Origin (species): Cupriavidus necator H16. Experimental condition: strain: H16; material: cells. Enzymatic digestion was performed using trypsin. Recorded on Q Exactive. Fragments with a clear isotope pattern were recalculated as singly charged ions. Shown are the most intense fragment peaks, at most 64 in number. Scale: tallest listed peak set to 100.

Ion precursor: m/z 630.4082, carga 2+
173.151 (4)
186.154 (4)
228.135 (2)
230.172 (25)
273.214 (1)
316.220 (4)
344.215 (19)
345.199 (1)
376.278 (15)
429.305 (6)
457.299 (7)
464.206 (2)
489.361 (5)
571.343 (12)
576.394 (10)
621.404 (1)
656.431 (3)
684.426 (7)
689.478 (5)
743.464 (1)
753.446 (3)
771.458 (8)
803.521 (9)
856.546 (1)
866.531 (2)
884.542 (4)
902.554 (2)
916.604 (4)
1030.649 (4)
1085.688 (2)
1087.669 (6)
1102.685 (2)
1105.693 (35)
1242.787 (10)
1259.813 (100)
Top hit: [TMT6plex]-NINLSIK[TMT6plex]
How sure: high, 99%
Chemical formula: C51[13C]8H104N12[15N]2O15 | Matched intensity: 77% | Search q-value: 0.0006 | From protein: 30S ribosomal protein S1 (rpsA, Q0KDH6) | Observed mass: 1258.802 Da | Order taken from the database: none
Explained peaks:
* 376.278 = y1 +K[TMT6plex]
* 489.361 = y2 +I
* 576.394 = y3 +S
* 689.478 = y4 +L
* 803.521 = y5 +N
* 916.604 = y6 +I
* 344.215 = b1 +[TMT6plex]-N
* 457.299 = b2 +I
* 571.343 = b3 +N
* 684.426 = b4 +L
* 771.458 = b5 +S
* 884.542 = b6 +I
* 753.446 = b5-H2O
* 866.531 = b6-H2O
* 316.220 = a1
* 429.305 = a2
* 656.431 = a4
* 743.464 = a5
* 856.546 = a6
* 621.404 = precursor-H2O^2+
* 1259.813 = precursor
* 230.172 = whole tag